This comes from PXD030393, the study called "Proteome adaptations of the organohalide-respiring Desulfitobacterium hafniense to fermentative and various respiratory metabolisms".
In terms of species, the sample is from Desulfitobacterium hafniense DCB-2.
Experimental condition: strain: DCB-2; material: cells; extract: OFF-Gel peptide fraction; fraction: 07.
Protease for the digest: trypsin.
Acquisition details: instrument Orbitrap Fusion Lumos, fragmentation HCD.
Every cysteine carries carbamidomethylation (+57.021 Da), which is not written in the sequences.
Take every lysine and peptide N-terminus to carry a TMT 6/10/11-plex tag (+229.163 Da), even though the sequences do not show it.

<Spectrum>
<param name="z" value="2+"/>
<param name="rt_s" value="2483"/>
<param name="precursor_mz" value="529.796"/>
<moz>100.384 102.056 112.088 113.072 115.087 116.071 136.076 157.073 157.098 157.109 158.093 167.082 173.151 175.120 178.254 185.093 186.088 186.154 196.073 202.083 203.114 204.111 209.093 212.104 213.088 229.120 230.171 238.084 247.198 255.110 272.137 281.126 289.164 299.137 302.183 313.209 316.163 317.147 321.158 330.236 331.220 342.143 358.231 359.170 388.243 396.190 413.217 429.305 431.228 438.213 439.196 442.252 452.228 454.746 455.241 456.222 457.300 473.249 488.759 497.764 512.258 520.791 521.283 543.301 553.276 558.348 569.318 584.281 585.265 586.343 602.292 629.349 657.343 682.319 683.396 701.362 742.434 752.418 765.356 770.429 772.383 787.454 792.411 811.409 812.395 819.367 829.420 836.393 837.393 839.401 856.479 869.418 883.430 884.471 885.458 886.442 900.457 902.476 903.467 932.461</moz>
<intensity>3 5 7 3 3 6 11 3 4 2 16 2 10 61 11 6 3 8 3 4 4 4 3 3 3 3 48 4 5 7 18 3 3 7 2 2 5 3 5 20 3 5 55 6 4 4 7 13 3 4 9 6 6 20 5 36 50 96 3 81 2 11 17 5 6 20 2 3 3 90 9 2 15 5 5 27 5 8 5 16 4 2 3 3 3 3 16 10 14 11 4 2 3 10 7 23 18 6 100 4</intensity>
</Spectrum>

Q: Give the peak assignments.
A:
| m/z | ion |
|---|---|
| 102.056 | imm(E) |
| 112.088 | imm(R-NH3) |
| 157.098 | int(PS-CO) |
| 157.109 | y1-H2O+ |
| 158.093 | y1-NH3+ |
| 167.082 | int(PS-H2O) |
| 175.120 | y1+ |
| 185.093 | int(PS) |
| 202.083 | int(SN) |
| 229.120 | int(VE) |
| 230.171 | intact tag |
| 272.137 | y2-NH3+ |
| 281.126 | int(PSN-H2O) |
| 289.164 | y2+ |
| 299.137 | int(PSN) |
| 330.236 | a1+ |
| 358.231 | b1+ |
| 359.170 | y3-NH3+ |
| 429.305 | a2+ |
| 455.241 | y4-H2O+ |
| 456.222 | y4-NH3+ |
| 457.300 | b2+ |
| 473.249 | y4+ |
| 520.791 | p-H2O++ |
| 521.283 | p-NH3++ |
| 558.348 | a3+ |
| 569.318 | b3-NH3+ |
| 584.281 | y5-H2O+ |
| 585.265 | y5-NH3+ |
| 586.343 | b3+ |
| 602.292 | y5+ |
| 683.396 | b4+ |
| 701.362 | y6+ |
| 742.434 | a5+ |
| 752.418 | b5-H2O+ |
| 770.429 | b5+ |
| 856.479 | a6+ |
| 884.471 | b6+ |

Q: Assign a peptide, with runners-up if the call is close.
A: QVEPSNR (99%)